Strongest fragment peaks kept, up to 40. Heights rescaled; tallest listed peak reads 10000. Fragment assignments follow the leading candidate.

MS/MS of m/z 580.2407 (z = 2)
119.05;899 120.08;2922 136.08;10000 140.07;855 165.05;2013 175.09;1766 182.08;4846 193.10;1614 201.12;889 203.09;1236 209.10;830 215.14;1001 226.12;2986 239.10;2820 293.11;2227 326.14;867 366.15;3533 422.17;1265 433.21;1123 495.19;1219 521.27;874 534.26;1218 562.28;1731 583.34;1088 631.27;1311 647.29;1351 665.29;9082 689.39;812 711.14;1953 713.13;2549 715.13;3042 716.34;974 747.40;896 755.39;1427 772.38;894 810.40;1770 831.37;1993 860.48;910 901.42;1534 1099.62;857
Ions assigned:
182.08 → y1 +Y
239.10 → y2 +G
326.14 → y3 +S
665.29 → y7
203.09 → b2 +MA
366.15 → b3 +Y
495.19 → b4 +E
422.17 → y5-H2O
175.09 → a2
226.12 → internal PQ
293.11 → internal YE
136.08 → imm Y
Possible identities:
* MAYEPQGGSGY (confidence 99%)
Molecular formula: C50H70N12O18S | Theoretical neutral mass: 1158.4652 Da | Mass error: +1.4 ppm | Intensity explained: 52% | Backbone bonds with an ion: 6 of 10 | Protein: Heterogeneous nuclear ribonucleoprotein K (HNRNPK, P61978) | Protein positions: 359-369 | Observed mass: 1158.467 Da | Order not fixed by the main ion series: M1-A2, P5-G8

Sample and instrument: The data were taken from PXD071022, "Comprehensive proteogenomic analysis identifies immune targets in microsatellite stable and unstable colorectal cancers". The material is from Homo sapiens. Recorded for this sample: material: primary tumor tissue (colon); clinical group: colorectal adenocarcinoma; extract: HLA class I peptides (W6/32 immunoprecipitation). The peptides were not produced by a protease digestion step. Which instrument? Orbitrap Ascend.